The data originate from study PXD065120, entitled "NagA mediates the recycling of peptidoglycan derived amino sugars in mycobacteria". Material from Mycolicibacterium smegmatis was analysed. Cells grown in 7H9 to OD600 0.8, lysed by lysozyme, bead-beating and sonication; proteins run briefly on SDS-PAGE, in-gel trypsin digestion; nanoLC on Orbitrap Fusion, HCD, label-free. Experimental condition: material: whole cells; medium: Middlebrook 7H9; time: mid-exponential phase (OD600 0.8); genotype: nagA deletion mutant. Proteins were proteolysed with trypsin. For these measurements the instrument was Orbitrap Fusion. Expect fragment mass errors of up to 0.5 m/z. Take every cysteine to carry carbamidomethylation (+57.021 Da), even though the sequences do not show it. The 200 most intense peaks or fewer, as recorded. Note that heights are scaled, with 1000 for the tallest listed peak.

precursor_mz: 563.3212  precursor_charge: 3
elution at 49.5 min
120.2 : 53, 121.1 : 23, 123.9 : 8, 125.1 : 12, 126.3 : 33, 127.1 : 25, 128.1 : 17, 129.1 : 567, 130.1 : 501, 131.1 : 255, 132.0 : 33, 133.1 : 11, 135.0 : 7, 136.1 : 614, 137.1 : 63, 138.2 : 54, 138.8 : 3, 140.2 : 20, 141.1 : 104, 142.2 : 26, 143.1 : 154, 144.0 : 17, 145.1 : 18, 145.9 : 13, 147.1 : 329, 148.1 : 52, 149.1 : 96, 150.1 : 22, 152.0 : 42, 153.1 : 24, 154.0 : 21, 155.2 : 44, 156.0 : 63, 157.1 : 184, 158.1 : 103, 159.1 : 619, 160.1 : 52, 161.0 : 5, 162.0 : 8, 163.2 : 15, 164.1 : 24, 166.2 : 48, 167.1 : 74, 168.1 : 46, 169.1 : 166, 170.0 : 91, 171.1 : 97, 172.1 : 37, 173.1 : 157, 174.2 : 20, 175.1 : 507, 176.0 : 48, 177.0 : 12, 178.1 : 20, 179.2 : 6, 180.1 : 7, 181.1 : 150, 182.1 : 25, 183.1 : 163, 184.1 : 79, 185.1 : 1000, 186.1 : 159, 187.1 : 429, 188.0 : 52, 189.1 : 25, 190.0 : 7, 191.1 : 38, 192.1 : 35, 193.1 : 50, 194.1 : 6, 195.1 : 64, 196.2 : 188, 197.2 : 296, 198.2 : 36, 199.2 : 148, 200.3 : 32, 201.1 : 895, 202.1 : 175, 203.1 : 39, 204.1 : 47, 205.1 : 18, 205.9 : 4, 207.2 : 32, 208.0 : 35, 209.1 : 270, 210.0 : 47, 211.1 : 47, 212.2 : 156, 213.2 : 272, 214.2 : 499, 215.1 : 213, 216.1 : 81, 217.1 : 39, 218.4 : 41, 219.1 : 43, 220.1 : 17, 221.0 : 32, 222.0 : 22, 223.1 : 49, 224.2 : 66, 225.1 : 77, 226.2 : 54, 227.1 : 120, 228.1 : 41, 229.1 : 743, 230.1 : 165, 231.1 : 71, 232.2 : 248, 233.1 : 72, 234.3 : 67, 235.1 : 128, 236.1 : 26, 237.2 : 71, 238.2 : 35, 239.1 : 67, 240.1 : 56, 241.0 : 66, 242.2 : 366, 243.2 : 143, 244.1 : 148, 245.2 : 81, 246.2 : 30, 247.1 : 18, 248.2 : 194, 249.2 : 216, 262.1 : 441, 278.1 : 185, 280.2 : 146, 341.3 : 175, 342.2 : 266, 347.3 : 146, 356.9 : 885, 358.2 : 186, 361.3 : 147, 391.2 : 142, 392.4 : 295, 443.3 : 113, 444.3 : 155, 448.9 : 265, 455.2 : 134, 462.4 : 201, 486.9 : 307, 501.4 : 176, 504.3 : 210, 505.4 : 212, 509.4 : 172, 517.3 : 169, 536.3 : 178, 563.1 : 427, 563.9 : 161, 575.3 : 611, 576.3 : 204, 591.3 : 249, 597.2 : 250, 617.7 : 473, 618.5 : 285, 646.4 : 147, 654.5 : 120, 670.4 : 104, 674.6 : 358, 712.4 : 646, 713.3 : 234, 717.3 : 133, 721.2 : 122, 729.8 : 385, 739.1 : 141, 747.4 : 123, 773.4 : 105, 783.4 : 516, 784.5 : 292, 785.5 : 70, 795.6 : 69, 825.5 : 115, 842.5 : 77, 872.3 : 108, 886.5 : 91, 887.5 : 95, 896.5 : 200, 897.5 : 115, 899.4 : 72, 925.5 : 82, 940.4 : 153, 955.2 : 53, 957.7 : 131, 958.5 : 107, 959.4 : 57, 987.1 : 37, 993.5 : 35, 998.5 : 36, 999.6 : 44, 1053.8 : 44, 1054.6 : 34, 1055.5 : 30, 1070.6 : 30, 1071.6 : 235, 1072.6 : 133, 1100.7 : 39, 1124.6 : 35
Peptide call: VLQIYNALRPNASTK (confidence 0.99)
Mods: none
Molecular formula: C75H126N22O22
Monoisotopic mass: 1686.9417 Da
Precursor mass error: +0.0 ppm
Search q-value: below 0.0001
Neutral mass: 1686.942 Da
Order not fixed by the main ion series: V1-Q3, I4-N6, A7-S13
Matched peaks: Imm-Y (136.1), y(1) (147.1), y(6) or b(5) (617.7), y(12)^2+ (674.6), b(13)^2+ (721.2), y(9) (957.7)